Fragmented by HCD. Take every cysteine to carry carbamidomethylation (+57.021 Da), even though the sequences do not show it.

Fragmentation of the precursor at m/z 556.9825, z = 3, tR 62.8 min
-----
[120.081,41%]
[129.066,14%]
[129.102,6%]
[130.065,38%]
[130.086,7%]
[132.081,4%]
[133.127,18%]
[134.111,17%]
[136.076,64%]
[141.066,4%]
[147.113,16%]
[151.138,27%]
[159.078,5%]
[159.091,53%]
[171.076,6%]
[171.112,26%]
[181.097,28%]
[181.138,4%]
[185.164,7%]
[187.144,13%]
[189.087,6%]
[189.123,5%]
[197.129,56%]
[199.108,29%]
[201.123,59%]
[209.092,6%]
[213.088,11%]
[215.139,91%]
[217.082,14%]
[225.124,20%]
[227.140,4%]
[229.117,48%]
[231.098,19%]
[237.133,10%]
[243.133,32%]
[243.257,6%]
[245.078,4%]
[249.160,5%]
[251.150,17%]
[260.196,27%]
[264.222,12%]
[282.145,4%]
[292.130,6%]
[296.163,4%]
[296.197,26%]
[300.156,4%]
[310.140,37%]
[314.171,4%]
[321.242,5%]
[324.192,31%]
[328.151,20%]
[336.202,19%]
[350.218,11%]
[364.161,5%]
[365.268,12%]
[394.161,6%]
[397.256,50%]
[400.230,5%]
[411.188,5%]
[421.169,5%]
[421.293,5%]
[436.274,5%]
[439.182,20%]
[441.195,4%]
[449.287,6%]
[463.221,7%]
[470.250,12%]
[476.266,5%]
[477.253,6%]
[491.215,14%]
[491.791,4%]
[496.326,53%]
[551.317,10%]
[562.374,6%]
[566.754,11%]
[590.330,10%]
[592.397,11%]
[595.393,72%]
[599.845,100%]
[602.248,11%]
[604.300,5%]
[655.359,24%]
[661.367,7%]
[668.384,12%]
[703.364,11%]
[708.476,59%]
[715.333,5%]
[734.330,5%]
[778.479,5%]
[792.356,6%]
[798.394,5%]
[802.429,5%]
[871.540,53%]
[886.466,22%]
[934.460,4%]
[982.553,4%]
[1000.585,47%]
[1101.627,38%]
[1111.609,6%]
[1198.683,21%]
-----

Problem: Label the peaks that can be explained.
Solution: 147.113 (y1 +K) | 260.196 (y2 +L) | 397.256 (y3 +H) | 496.326 (y4 +V) | 595.393 (y5 +V) | 708.476 (y6 +L) | 871.540 (y7 +Y) | 436.274 (y7(2+)) | 1000.585 (y8 +E) | 1101.627 (y9 +T) | 551.317 (y9(2+)) | 1198.683 (y10 +P) | 599.845 (y10(2+)) | 476.266 (y12(3+) +VE) | 243.133 (b2 +EL) | 798.394 (b7) | 129.102 (y1-H2O) | 130.086 (y1-NH3) | 491.791 (y8-H2O(2+)) | 655.359 (y11-H2O(2+)) | 225.124 (b2-H2O) | 324.192 (b3-H2O) | 215.139 (a2) | 171.112 (internal PT-CO) | 181.097 (internal PT-H2O) | 199.108 (internal PT) | 201.123 (internal VE-CO) | 213.088 (internal TE-H2O) | 229.117 (internal VE) | 231.098 (internal TE) | 237.133 (internal VH) | 251.150 (internal HL) | 310.140 (internal EPT-H2O) | 328.151 (internal EPT) | 336.202 (internal VVH) | 350.218 (internal VHL) | 394.161 (internal TEY) | 449.287 (internal LVVH) | 491.215 (internal PTEY) | 604.300 (internal PTEYL) | 703.364 (internal PTEYLV) | 136.076 (immonium Y)

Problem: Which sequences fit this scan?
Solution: {"ELVEPTEYLVVHLK": "99%"}